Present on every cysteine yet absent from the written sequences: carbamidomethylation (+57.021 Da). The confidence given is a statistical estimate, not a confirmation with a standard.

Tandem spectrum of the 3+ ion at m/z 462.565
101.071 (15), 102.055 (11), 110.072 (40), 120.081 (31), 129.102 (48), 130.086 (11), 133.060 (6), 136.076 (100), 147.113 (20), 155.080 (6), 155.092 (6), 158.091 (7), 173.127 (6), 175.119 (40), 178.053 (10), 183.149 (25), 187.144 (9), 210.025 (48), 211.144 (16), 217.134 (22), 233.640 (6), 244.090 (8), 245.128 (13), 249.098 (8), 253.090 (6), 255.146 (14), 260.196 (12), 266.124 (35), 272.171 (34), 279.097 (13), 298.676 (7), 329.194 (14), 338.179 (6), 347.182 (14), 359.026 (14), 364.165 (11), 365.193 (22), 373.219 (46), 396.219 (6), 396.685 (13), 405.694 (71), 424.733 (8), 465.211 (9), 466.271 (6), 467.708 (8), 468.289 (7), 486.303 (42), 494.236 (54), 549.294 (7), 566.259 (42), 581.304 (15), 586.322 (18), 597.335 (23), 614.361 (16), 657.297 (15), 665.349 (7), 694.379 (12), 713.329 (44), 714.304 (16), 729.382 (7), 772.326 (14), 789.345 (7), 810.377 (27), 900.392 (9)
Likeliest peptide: HQVEYDQLTPR, probability 99%
Modifications: none | Matched intensity: 48% | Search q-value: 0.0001 | Protein: Harmonin (Ush1c, Q9ES64) | Protein's organism: Mus musculus | Measured neutral mass: 1384.673 Da | Residues whose order the peaks leave open: H1-Q2
Fragment matches: 136.076: immonium Y | 494.236: b4 | 373.219: y3 | 486.303: y4 | 175.119: y1 | 110.072: immonium H | 266.124: b2 | 272.171: y2 | 597.335: y5-NH3 | 365.193: b3 | 614.361: y5 | 101.071: immonium Q | 657.297: b5 | 255.146: y2-NH3 | 772.326: b6 | 347.182: b3-H2O | 279.097: int. YD | 102.055: immonium E | 900.392: b7 | 249.098: b2-NH3 | 244.090: int. DQ | 298.676: y5-H2O(2+) | 468.289: y4-H2O | 158.091: y1-NH3 | 729.382: y6

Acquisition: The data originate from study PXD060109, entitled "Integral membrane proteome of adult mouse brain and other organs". The sample derives from Mus musculus. Digested with trypsin.